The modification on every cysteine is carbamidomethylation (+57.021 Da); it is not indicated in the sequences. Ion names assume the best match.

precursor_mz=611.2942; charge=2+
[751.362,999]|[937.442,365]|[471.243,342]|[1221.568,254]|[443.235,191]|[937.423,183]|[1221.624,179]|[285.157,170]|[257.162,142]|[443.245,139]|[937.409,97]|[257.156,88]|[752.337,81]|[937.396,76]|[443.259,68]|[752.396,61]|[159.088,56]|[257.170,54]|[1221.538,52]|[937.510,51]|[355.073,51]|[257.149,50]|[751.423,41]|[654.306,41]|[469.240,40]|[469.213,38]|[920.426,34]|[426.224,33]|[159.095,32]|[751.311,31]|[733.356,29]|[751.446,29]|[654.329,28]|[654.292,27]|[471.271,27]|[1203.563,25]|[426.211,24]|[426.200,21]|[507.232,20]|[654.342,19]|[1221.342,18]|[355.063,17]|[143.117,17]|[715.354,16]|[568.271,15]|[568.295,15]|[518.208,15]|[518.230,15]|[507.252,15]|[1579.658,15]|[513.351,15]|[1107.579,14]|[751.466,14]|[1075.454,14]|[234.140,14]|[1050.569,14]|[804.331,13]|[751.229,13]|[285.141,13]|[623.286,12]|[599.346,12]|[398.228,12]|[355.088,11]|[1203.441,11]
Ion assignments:
* 257.16 = a4+
* 285.16 = b4+
* 471.24 = b5+
* 507.23 = y5+
* 568.30 = b6+
* 654.31 = y6+
* 715.35 = b7+
* 733.36 = y7-H2O+
* 751.36 = y7+
* 920.43 = y8-NH3+
* 937.44 = y8+
Ranked matches:
  GGGLWPFGSESK 0.90
Molecular formula: C56H80N14O17; Cleavages seen: 4 of 11; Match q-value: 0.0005; Neutral mass: 1220.574 Da; Residues the ladder does not order: G1-L4, G8-K12

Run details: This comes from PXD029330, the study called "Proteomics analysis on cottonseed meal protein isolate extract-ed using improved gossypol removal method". The sample was prepared from Gossypium hirsutum. The study developed an alkaline extraction with an acidified ethanol gossypol-removal step to make a cottonseed meal protein isolate fit for human food. Label-free shotgun proteomics compared the isolate before and after gossypol removal, with three biological replicates each. Digestibility fractions from an in vitro pepsin and trypsin/chymotrypsin assay were also profiled. Sample conditions: material: cottonseed meal protein isolate; treatment: gossypol removal (phosphoric acid in ethanol). Cleaved with trypsin. Run on TripleTOF 6600.